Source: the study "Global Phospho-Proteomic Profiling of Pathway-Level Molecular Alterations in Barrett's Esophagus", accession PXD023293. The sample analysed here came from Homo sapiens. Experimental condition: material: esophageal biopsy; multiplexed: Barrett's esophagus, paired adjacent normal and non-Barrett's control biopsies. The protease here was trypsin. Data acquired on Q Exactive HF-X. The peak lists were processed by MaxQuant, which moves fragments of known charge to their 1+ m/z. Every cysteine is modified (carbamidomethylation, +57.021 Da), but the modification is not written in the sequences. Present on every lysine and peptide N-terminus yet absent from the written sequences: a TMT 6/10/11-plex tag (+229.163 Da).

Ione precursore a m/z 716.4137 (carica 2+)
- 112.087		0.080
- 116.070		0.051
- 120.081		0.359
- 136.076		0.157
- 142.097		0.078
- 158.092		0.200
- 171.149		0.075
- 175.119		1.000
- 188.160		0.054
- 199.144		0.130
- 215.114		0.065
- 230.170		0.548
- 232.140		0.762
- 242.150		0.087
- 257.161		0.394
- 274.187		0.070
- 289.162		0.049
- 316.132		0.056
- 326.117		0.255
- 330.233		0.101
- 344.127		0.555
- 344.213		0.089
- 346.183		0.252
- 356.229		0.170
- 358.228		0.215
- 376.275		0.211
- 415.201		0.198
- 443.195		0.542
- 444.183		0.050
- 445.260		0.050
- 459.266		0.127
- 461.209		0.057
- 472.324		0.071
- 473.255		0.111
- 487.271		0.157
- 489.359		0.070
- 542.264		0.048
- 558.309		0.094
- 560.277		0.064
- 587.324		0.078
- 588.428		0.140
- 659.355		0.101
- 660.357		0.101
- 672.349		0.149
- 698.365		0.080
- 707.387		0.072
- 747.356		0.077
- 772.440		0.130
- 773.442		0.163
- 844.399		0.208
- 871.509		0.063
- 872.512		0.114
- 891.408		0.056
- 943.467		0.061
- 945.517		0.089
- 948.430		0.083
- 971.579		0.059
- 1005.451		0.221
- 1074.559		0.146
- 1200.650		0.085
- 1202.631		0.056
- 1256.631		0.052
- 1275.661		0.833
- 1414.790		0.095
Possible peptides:
- NEANADVLK, probability 0.90
Mods: only the fixed ones
Chemical formula: C56[13C]8H108N14[15N]2O20
Calculated monoisotopic mass: 1430.8135 Da
Precursor mass error: -0.4 ppm
Bond coverage: 5 of 8
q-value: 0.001
Stretches of unproven order: A3-D6
Peak annotations:
- 112.087		0.080 = ?
- 116.070		0.051 = ?
- 120.081		0.359 = ?
- 136.076		0.157 = ?
- 142.097		0.078 = ?
- 158.092		0.200 = ?
- 171.149		0.075 = ?
- 175.119		1.000 = ?
- 188.160		0.054 = ?
- 199.144		0.130 = ?
- 215.114		0.065 = ?
- 230.170		0.548 = whole tag
- 232.140		0.762 = ?
- 242.150		0.087 = ?
- 257.161		0.394 = ?
- 274.187		0.070 = ?
- 289.162		0.049 = ?
- 316.132		0.056 = ?
- 326.117		0.255 = ?
- 330.233		0.101 = ?
- 344.127		0.555 = ?
- 344.213		0.089 = b1
- 346.183		0.252 = ?
- 356.229		0.170 = ?
- 358.228		0.215 = ?
- 376.275		0.211 = y1
- 415.201		0.198 = ?
- 443.195		0.542 = ?
- 444.183		0.050 = ?
- 445.260		0.050 = a2
- 459.266		0.127 = ?
- 461.209		0.057 = ?
- 472.324		0.071 = ?
- 473.255		0.111 = b2
- 487.271		0.157 = ?
- 489.359		0.070 = y2
- 542.264		0.048 = ?
- 558.309		0.094 = ?
- 560.277		0.064 = ?
- 587.324		0.078 = ?
- 588.428		0.140 = y3
- 659.355		0.101 = ?
- 660.357		0.101 = ?
- 672.349		0.149 = ?
- 698.365		0.080 = ?
- 707.387		0.072 = ?
- 747.356		0.077 = ?
- 772.440		0.130 = ?
- 773.442		0.163 = ?
- 844.399		0.208 = b6
- 871.509		0.063 = y6-NH3
- 872.512		0.114 = ?
- 891.408		0.056 = ?
- 943.467		0.061 = b7
- 945.517		0.089 = ?
- 948.430		0.083 = ?
- 971.579		0.059 = ?
- 1005.451		0.221 = ?
- 1074.559		0.146 = ?
- 1200.650		0.085 = ?
- 1202.631		0.056 = ?
- 1256.631		0.052 = ?
- 1275.661		0.833 = ?
- 1414.790		0.095 = ?